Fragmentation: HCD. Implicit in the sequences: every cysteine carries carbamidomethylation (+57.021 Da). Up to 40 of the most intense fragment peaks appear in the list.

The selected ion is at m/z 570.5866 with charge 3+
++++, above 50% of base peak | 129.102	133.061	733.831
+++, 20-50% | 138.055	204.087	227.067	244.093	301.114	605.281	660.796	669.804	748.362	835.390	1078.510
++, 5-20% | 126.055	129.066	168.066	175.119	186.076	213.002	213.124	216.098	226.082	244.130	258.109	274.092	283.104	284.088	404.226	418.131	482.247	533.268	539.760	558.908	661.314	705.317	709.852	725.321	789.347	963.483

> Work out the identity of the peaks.
129.066	int(GA)
175.119	y1
216.098	a2
226.082	b2-H2O
227.067	b2-NH3
244.093	b2
244.130	int(DK)
258.109	int(QE)
283.104	b3-H2O
284.088	b3-NH3
301.114	b3
404.226	y3
482.247	y8++
533.268	y4
539.760	y9++
605.281	y10++
660.796	y11-H2O++
669.804	y11++
705.317	y12++
725.321	y13-NH3++
733.831	y13++
748.362	y6
789.347	y14-NH3++
835.390	y7
963.483	y8
1078.510	y9

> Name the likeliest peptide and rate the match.
DQGAEMDKSSQETQR, probability 99%